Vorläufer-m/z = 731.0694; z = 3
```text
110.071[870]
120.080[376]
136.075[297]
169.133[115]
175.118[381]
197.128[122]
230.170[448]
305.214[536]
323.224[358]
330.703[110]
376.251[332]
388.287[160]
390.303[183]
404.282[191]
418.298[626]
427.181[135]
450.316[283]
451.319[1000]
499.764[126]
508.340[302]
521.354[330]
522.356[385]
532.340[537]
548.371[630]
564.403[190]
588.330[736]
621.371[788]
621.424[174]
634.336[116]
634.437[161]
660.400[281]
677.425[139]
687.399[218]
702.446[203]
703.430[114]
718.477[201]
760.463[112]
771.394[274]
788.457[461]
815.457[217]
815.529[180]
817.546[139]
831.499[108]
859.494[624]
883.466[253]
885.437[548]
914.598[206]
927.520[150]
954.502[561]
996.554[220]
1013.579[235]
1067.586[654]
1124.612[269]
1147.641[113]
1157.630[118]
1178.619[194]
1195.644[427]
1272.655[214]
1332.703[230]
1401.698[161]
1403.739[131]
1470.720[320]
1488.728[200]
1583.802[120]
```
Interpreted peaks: 110.071 Imm-H, 120.080 Imm-F, 175.118 y1, 305.214 intact tag, 390.303 a1, 418.298 b1, 532.340 b2, 621.371 y5, 660.400 b3, 760.463 a4, 788.457 b4, 831.499 a5, 859.494 b5, 883.466 y7, 954.502 y8, 996.554 b6, 1067.586 y9, 1124.612 b7, 1178.619 y10-NH3, 1195.644 y10, 1332.703 y11, 1403.739 y12
Ranked matches:
1. [+304.2071]-LNQQAHQLAFDSVFLR, 99%
Mods: a TMTpro tag on the N-terminus; Chemical formula: C93[13C]7H156N26[15N]2O27; Error: -0.3 ppm; Bond coverage: 11 of 15; Source protein: Conserved oligomeric Golgi complex subunit 7 (Cog7, Q3UM29); Residues: 574-589; Measured neutral mass: 2190.186 Da
Likely interfering peptide: [+304.2071]-APDVQLNAPDVDVHGPEWNLK[+304.2071], charge 4, m/z 731.40; its peaks: 451.319 y1, 564.403 y2, 588.330 b3, 687.399 b4, 815.457 b5, 1147.641 y7

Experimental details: organism=Mus musculus. Sample details: material: chondrocytes; extract: total protein (unenriched); fraction: 12. Digestion was done with trypsin. The mass spectrometer was Orbitrap Fusion Lumos.